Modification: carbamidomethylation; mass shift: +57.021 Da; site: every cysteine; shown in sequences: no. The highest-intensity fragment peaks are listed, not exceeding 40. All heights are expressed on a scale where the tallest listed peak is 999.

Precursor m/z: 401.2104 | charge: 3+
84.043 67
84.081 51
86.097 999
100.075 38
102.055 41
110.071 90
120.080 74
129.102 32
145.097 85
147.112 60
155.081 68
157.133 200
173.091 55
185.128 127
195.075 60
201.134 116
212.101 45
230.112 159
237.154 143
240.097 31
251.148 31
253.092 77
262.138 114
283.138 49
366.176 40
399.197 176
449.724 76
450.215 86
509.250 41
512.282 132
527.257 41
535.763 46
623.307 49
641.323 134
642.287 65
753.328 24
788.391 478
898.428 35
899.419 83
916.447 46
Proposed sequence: IATQFELHDK [99%]
Mods: none
Molecular formula: C54H84N14O17
Intensity explained: 87%
Cleavages seen: 8 of 9
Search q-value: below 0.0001
Protein match: FAD/NAD(P)-binding domain-containing protein (SMACR_03918, A0A8S9A0K5)
Protein positions: 183-192
Peaks accounted for: 84.04 = imm E-H2O; 84.08 = imm K-NH3; 86.10 = imm L/I; 102.06 = imm E; 110.07 = imm H; 120.08 = imm F; 129.10 = y1-H2O; 145.10 = internal AT-CO; 147.11 = y1; 155.08 = internal AT-H2O; 157.13 = a2; 173.09 = internal AT; 185.13 = b2; 212.10 = internal TQ-H2O; 230.11 = internal TQ; 251.15 = internal LH; 253.09 = internal HD; 262.14 = y2; 366.18 = internal LHD; 399.20 = y3; 449.72 = y7-H2O++; 450.22 = y7-NH3++; 509.25 = y8++; 512.28 = y4; 527.26 = internal FELH; 535.76 = y9-H2O++; 623.31 = y5-H2O; 641.32 = y5; 788.39 = y6; 899.42 = y7-NH3; 916.45 = y7

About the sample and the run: Species of origin: Sordaria macrospora. Experimental condition: strain: R19027 (wild type); genotype: wild type; genome: PRJNA391581; material: mycelium; time: 7 days; medium: BMM liquid medium; method: trypsin digestion, pH 8. The protease used was trypsin.